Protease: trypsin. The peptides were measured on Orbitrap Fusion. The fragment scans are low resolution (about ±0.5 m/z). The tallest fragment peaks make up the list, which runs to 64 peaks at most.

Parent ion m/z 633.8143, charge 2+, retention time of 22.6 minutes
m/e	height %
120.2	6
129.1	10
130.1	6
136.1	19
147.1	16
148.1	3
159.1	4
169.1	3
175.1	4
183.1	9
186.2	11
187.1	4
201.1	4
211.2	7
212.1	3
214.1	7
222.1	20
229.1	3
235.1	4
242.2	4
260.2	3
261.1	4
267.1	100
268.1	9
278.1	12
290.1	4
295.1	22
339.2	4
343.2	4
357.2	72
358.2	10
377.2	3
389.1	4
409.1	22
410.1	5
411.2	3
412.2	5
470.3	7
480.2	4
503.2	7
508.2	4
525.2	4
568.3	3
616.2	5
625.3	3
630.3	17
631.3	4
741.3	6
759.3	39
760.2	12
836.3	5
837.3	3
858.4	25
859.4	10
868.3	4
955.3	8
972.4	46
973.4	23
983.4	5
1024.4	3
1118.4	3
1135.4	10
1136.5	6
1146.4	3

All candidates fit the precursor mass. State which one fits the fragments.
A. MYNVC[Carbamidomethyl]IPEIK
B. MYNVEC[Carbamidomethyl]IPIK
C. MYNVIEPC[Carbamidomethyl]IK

Candidate B. b and y ions that find a matching peak: 11 for A, 13 for B and 10 for C.

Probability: 99%
Annotated peaks:
mz,ion
267.1,a2+
357.2,y3+
972.4,y8+
759.3,y6+
858.4,y7+
973.4,y8+ M+1
409.1,b3+
295.1,b2+
136.1,imm(Y)
630.3,y5+
147.1,y1+
760.2,y6+ M+1
129.1,y1-H2O+
1135.4,y9+
859.4,y7+ M+1
358.2,y3+ M+1
955.3,y8-NH3+
470.3,y4+
741.3,y6-H2O+
1136.5,y9+ M+1
410.1,b3+ M+1
480.2,a4+
631.3,y5+ M+1
508.2,b4+
242.2,y2-H2O+
339.2,y3-H2O+
1118.4,y9-NH3+
260.2,y2+
568.3,y9++